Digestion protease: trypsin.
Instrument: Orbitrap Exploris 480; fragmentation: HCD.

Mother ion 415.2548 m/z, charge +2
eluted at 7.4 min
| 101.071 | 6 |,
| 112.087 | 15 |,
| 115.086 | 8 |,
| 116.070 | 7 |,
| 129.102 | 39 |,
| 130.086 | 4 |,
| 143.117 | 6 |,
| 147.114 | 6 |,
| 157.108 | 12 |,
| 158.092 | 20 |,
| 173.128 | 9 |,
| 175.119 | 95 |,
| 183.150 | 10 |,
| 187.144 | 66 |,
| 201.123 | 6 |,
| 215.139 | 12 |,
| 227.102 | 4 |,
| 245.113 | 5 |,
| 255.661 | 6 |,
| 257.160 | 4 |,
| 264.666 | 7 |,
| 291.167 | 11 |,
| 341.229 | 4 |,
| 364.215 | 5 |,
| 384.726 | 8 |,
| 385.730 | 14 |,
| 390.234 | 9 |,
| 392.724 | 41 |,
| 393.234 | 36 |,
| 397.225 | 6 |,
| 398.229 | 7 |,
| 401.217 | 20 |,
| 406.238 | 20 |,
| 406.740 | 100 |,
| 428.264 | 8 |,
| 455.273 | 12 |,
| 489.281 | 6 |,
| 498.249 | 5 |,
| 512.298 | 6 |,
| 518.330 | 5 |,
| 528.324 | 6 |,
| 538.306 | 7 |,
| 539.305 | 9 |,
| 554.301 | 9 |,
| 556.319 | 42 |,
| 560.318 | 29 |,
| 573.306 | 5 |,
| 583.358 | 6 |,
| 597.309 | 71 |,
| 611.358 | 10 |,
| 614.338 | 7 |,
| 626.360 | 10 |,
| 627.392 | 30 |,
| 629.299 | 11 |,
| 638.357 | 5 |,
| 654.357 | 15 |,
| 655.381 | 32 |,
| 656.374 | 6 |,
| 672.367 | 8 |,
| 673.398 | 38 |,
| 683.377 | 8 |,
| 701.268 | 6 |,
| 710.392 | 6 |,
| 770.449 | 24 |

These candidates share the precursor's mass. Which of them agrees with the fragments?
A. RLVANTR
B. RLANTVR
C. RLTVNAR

Choice B, RLANTVR. Ion matches (b and y): 4 for A, 8 for B and 4 for C.

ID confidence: confident
Interpreted peaks:
y1 175.119
y4 489.281
y5 560.318
y6 673.398
b3 341.229
b4 455.273
b5 556.319
b6 655.381
y1-H2O 157.108
y1-NH3 158.092
y2-NH3 257.160
y6-NH3 656.374
b5-H2O 538.306
b6-NH3 638.357
a5 528.324
a6 627.392
p-NH3^2 406.740
immonium R-NH3 112.087
Looks chimeric with: TIGRPER, charge 2, m/z 414.74; its peaks: b2 215.139, y3 401.217, b4 428.264, y5 614.338, b6 654.357